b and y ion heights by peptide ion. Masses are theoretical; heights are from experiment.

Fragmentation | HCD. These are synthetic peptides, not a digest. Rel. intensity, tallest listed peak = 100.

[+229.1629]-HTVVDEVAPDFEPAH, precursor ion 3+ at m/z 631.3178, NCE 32
156.077	25	y1
227.114	4	y2
234.642	3	b2++
284.176	11	b3++
324.167	63	y3
333.710	9	b4++
367.229	6	b1
391.224	57	b5++
406.682	39	y7++
442.201	4	y8++
453.209	4	y4
455.745	100	b6++
468.277	11	b2
505.279	10	b7++
540.798	1	b8++
567.345	27	b3
600.278	13	y5
666.414	17	b4
715.305	13	y6
781.441	19	b5
812.357	44	y7
883.394	12	y8
910.483	41	b6
1009.552	11	b7
1080.589	10	b8
1226.532	1	y11

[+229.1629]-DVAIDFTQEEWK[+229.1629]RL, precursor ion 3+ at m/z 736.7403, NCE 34
288.203	8	y2
323.234	2	y3++
345.197	69	b1
416.274	44	y4++
444.266	33	b2
480.795	25	y5++
515.303	49	b3
545.316	4	y6++
609.346	5	y7++
628.387	26	b4
659.869	5	y8++
733.404	88	y9++
743.414	100	b5
790.917	10	y10++
831.540	5	y4
847.459	9	y11++
882.978	16	y12++
890.482	14	b6
932.512	16	y13++
960.583	5	y5
961.009	5	b12++
991.530	9	b7
1089.625	4	y6
1119.588	2	b8
1217.684	4	y7
1248.631	3	b9
1318.732	3	y8
1377.674	3	b10
1465.800	3	y9
1563.753	1	b11
1580.827	4	y10
1693.911	1	y11

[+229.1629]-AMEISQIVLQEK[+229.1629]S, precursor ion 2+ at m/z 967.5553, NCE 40
301.207	54	b1
432.248	37	b2
463.308	31	y2
561.290	100	b3
592.350	18	y3
674.374	32	b4
720.409	17	y4
761.406	22	b5
833.493	18	y5
889.465	40	b6
915.034	1	b12++
932.561	12	y6
1002.549	24	b7
1045.646	4	y7
1101.618	15	b8
1173.704	2	y8
1214.702	4	b9
1260.736	4	y9
1373.820	1	y10

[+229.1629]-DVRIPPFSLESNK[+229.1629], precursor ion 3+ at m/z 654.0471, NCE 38
300.687	76	b3++
345.197	100	b1
357.229	6	b4++
376.276	79	y1
405.755	18	b5++
444.266	21	b2
454.282	15	b6++
490.319	33	y2
527.816	18	b7++
571.332	33	b8++
577.351	85	y3
600.367	33	b3
624.345	36	y9++
627.874	12	b9++
692.395	27	b10++
706.393	48	y4
713.451	9	b4
735.911	3	b11++
792.933	3	b12++
808.472	58	y12++
819.477	21	y5
906.509	27	y6
1053.578	9	y7
1054.625	6	b7
1141.657	3	b8
1150.631	18	y8
1247.683	15	y9

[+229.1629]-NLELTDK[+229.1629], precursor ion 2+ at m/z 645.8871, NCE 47
344.213	100	b1
376.276	96	y1
457.297	36	b2
491.303	18	y2
586.340	75	b3
592.350	17	y3
699.424	20	b4
705.434	15	y4
800.472	4	b5
834.477	8	y5
915.498	14	b6